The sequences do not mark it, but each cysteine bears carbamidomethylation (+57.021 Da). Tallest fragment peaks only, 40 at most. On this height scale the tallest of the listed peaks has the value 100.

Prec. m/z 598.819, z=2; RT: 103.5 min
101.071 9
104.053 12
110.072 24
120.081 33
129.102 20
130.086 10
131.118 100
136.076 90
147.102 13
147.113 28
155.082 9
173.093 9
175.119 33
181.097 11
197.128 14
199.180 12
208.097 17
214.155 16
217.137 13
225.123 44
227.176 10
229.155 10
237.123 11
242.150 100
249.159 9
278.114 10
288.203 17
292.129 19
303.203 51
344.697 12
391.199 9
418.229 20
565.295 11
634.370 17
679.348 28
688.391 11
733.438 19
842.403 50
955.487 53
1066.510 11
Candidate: LQLYNFDGVK
Probability: 0.99
Elemental formula: C56H85N13O16
Intensity explained: 57%
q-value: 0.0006
Species: Chlamydomonas reinhardtii
Fragment matches:
ion	m/z
Imm-Q	101.071
Imm-F	120.081
y_1-H2O	129.102
y_1-NH3	130.086
Imm-Y	136.076
y_1	147.113
a_2	214.155
b_2-NH3	225.123
y_2-NH3	229.155
b_2	242.150
YN internal	278.114
y_3	303.203
LYN internal	391.199
y_4	418.229
y_5	565.295
y_7	842.403
y_8	955.487

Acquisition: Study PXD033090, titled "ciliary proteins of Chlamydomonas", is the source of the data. The sample was sourced from Chlamydomonas reinhardtii. The sample: strain: 21gr (CC-1690, mt+); genotype: wild type; material: cilia. The digest was prepared with trypsin. Recorded with HCD fragmentation (instrument: Q Exactive HF).